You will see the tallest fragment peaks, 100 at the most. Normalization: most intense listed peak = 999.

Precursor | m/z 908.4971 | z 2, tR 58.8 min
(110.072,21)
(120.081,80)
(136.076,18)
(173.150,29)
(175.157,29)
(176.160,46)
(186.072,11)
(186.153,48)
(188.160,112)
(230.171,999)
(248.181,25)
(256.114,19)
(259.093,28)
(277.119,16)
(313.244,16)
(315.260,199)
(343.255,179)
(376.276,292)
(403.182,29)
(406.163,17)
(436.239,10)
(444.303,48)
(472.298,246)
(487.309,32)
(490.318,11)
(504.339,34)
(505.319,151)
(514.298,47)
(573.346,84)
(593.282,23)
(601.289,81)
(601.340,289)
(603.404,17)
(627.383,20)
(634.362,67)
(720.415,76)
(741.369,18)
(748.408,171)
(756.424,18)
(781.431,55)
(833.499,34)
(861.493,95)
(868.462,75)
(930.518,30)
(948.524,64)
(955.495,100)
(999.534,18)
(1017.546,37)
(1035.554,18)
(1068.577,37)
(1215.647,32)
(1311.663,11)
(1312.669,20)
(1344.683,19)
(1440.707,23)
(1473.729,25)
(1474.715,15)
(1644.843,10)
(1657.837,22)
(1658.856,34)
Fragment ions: 376.28 [y1 +K[+229.1629]]; 505.32 [y2 +E]; 634.36 [y3 +E]; 781.43 [y4 +F]; 868.46 [y5 +S]; 955.50 [y6 +S]; 1068.58 [y7 +L]; 1215.65 [y8 +F]; 1344.68 [y9 +E]; 1473.73 [y10 +E]; 343.26 [b1 +[+229.1629]-I]; 472.30 [b2 +E]; 601.34 [b3 +E]; 748.41 [b4 +F]; 861.49 [b5 +L]; 948.52 [b6 +S]; 1035.55 [b7 +S]; 1311.66 [b9 +FE]; 1440.71 [b10 +E]; 487.31 [y2-H2O]; 930.52 [b6-H2O]; 1017.55 [b7-H2O]; 315.26 [a1]; 444.30 [a2]; 573.35 [a3]; 720.42 [a4]; 833.50 [a5]; 259.09 [int EE]; 277.12 [int EF]; 406.16 [int EEF]; 120.08 [imm(F)]; 230.17 [intact tag]
Sequence: [+229.1629]-IEEFLSSFEEK[+229.1629]
P(correct): 99%
Molecular formula: C78[13C]8H132N14[15N]2O26
Calculated monoisotopic mass: 1814.9708 Da
Intensity explained: 82%
Bond coverage: 10 of 10
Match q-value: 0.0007
Source protein: Nardilysin (Nrdc, Q8BHG1)
Organism: Mus musculus
Order taken from the database: none

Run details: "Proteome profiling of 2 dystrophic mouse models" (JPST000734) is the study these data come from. In terms of species, the sample is from Mus musculus. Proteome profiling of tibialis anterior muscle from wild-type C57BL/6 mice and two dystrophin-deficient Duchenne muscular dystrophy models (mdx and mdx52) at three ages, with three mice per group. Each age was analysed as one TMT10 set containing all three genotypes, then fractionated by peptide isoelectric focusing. Sample conditions: strain: C57BL/6 background; material: tibialis anterior muscle; health: mixed: healthy and Duchenne muscular dystrophy models; time: 80 weeks of age; multiplexed genotypes: wild type, mdx, mdx52 (3 mice each); fraction: IEF fraction 27. Cleavage enzyme: trypsin. Spectra were recorded on Q Exactive using HCD fragmentation.